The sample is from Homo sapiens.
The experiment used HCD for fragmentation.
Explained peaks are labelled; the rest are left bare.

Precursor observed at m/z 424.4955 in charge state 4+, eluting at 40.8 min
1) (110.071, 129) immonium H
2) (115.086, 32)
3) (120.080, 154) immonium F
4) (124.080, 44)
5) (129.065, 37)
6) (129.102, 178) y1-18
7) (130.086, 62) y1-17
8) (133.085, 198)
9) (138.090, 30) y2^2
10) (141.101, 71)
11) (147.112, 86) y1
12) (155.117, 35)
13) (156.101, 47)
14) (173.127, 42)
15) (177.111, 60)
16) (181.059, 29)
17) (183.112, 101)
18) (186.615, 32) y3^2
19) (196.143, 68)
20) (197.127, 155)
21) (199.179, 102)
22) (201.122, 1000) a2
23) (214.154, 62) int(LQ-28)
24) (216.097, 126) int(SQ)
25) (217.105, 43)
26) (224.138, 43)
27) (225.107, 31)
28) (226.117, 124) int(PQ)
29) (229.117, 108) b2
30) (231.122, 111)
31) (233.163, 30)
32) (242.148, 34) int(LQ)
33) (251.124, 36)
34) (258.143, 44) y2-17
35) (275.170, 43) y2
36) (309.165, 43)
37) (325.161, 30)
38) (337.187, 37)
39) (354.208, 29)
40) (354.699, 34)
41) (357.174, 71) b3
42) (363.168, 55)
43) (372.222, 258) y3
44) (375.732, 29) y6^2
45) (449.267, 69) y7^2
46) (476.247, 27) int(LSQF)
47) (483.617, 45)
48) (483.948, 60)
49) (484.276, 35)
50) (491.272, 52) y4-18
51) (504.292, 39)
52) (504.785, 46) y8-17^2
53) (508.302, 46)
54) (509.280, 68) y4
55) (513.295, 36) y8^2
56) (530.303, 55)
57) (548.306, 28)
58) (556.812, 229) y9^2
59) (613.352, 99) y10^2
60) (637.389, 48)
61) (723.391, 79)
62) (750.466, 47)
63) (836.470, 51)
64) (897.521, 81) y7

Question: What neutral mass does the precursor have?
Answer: 1693.953 Da, i.e. (m/z − 1.00728) × 4.

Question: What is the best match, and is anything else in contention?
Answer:
#1 DLQLLSQFLKHPQK, 99%

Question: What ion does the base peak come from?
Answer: The peak at m/z 201.122 comes from a2, that is, the first 2 residues (DL), charge 1+, minus CO.

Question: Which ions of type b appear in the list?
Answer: b2 and b3.

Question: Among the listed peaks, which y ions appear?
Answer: y1, y2, y3, y4, y6, y7, y8, y9 and y10.